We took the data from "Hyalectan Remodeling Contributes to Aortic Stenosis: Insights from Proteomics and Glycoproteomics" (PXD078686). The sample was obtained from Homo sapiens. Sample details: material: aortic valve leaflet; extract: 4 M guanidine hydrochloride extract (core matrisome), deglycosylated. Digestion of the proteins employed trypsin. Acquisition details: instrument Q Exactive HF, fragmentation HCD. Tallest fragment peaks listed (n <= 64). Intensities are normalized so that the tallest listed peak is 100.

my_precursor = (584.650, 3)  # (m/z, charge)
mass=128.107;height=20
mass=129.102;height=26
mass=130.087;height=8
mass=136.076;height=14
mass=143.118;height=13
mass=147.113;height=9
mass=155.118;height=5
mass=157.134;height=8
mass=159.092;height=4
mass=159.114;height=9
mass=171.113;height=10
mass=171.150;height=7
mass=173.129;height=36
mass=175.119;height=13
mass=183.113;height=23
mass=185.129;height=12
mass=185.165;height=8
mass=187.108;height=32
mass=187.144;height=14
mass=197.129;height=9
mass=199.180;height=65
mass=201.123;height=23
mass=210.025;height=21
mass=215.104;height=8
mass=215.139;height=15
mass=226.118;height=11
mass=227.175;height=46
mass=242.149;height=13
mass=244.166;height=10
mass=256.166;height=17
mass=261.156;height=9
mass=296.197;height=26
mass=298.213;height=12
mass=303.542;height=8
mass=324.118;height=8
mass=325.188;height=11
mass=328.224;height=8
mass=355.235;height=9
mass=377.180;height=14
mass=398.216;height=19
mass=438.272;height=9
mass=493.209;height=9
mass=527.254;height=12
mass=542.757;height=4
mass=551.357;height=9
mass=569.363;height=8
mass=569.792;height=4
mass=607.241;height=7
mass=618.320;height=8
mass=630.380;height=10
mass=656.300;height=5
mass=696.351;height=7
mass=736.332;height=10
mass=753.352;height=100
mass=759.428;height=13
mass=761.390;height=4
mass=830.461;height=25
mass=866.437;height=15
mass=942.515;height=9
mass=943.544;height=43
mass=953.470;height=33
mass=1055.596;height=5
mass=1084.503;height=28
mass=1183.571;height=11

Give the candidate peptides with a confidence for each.
VTLLAAVMSLPEEHNK
Reliability: 99%
Also possible: none

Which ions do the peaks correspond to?
129.102	y1-18
130.087	y1-17
147.113	y1
173.129	a2
183.113	b2-18
201.123	b2
242.149	internal-AAV
256.166	internal-LAA
261.156	y2
296.197	b3-18
298.213	internal-LLA
328.224	internal-TLL
355.235	internal-LAAV
377.180	y6(2+)
398.216	y3
527.254	y4
542.757	y9(2+)
551.357	b6-18
569.363	b6
656.300	y5
736.332	y6-17
753.352	y6
866.437	y7
953.470	y8
1084.503	y9
1183.571	y10

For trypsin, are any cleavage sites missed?
Missed sites: 0.